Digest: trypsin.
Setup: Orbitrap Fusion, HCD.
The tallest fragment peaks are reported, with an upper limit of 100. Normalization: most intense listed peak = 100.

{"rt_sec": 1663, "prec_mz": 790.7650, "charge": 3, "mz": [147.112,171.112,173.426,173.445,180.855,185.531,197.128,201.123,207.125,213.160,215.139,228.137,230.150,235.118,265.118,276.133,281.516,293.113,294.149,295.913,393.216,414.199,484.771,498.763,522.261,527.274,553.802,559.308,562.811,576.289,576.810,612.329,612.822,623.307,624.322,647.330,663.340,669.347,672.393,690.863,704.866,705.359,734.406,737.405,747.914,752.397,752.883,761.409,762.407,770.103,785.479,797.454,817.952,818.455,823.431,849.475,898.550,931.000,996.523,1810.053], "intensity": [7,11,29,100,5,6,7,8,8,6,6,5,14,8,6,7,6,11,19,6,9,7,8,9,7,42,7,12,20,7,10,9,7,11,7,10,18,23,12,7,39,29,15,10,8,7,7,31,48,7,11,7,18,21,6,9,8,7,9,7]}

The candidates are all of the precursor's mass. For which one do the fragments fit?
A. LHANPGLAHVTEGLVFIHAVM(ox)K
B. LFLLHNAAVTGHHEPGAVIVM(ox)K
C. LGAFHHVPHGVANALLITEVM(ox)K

Answer: C (LGAFHHVPHGVANALLITEVM(ox)K). Matched b and y ions per candidate: 3 for A, 3 for B and 18 for C.

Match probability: 99%
Ions assigned:
- y1, 147.112
- y2, 294.149
- y3, 393.216
- y4, 522.261
- y5, 623.307
- y7, 849.475
- b2, 171.112
- b6, 663.340
- b7, 762.407
- b9, 996.523
- b9++, 498.763
- b10++, 527.274
- b11++, 576.810
- b12++, 612.329
- b13++, 669.347
- b14++, 704.866
- b15++, 761.409
- b16++, 817.952
- y2-CH4SO, 230.150
- y5-CH4SO, 559.308
- y6-CH4SO, 672.393
- y7-CH4SO, 785.479
- y14-NH3++, 747.914
- b15-H2O++, 752.397
- internal VP, 197.128
- internal PH-CO, 207.125
- internal IT, 215.139
- internal GVA, 228.137
- internal PH, 235.118
- internal GAF, 276.133
- internal PHGVAN, 576.289
- b16++ isotope, 818.455